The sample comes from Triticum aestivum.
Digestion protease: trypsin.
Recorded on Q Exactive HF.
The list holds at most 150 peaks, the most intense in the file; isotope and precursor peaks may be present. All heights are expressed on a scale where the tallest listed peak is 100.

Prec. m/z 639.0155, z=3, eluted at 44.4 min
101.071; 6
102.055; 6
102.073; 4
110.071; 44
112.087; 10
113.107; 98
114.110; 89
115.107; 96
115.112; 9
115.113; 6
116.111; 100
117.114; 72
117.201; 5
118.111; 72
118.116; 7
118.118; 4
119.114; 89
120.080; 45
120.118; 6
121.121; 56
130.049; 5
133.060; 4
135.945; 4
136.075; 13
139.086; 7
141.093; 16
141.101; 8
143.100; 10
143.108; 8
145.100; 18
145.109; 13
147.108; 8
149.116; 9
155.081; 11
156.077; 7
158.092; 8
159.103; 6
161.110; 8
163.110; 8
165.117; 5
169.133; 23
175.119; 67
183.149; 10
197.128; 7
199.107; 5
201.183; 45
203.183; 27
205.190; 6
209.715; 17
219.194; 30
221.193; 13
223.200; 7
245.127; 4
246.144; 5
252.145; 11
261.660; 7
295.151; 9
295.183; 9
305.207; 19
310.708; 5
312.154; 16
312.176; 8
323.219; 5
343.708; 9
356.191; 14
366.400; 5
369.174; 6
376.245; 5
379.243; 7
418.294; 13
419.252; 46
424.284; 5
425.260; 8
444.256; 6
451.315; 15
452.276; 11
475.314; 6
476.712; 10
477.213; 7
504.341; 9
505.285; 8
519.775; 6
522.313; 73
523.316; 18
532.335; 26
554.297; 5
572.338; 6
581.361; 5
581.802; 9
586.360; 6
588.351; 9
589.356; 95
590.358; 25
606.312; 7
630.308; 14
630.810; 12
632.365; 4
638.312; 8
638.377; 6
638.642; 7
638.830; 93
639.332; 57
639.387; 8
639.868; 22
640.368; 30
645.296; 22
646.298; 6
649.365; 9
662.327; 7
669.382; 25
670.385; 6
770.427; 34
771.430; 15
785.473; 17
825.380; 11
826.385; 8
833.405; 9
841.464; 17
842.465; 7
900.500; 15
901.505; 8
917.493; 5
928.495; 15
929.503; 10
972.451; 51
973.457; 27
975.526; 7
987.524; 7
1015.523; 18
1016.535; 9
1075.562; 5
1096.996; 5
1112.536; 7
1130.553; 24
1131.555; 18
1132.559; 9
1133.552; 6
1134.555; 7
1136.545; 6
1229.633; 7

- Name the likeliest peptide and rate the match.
  - [+304.2054]-NLGPVDSSATFPIHR: very high

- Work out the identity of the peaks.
  m/z 110.071: immonium H
m/z 112.087: immonium R-NH3
m/z 113.107: tag reporter
m/z 114.110: tag reporter
m/z 115.107: tag reporter
m/z 115.112: tag reporter
m/z 115.113: tag reporter
m/z 116.111: tag reporter
m/z 117.114: tag reporter
m/z 118.111: tag reporter
m/z 118.116: tag reporter
m/z 118.118: tag reporter
m/z 119.114: tag reporter
m/z 120.118: tag reporter
m/z 121.121: tag reporter
m/z 155.081: int GP
m/z 158.092: y(1)-NH3
m/z 169.133: int PV-CO
m/z 175.119: y(1)
m/z 197.128: int PV
m/z 245.127: int FP
m/z 261.660: y(4)++
m/z 295.151: y(2)-NH3
m/z 312.154: int PVD
m/z 312.176: y(2)
m/z 369.174: int GPVD
m/z 419.252: b(1)
m/z 425.260: y(3)
m/z 504.341: a(2)
m/z 505.285: y(4)-NH3
m/z 522.313: y(4)
m/z 523.316: y(4) iso1
m/z 532.335: b(2)
m/z 572.338: b(3)-NH3
m/z 589.356: b(3)
m/z 590.358: b(3) iso1
m/z 606.312: y(11)-H2O++
m/z 669.382: y(5)
m/z 670.385: y(5) iso1
m/z 770.427: y(6)
m/z 771.430: y(6) iso1
m/z 785.473: b(5)
m/z 841.464: y(7)
m/z 842.465: y(7) iso1
m/z 900.500: b(6)
m/z 901.505: b(6) iso1
m/z 928.495: y(8)
m/z 929.503: y(8) iso1
m/z 987.524: b(7)
m/z 1015.523: y(9)
m/z 1016.535: y(9) iso1
m/z 1112.536: y(10)-H2O
m/z 1130.553: y(10)
m/z 1131.555: y(10) iso1
m/z 1132.559: y(10) iso2
m/z 1229.633: y(11)

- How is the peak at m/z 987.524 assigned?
  The peak at m/z 987.524 is assigned to b(7), which represents the first 7 residues (NLGPVDS), charge 1+.

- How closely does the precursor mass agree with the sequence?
  Error -1.0 ppm vs. calculated m/z 639.0161.

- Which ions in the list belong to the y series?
  y1, y2, y3, y4, y5, y6, y7, y8, y9, y10 and y11.

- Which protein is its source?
  ATP synthase subunit beta, chloroplastic (atpB, P20858), residues 120 to 134 (shared; other genes: 9).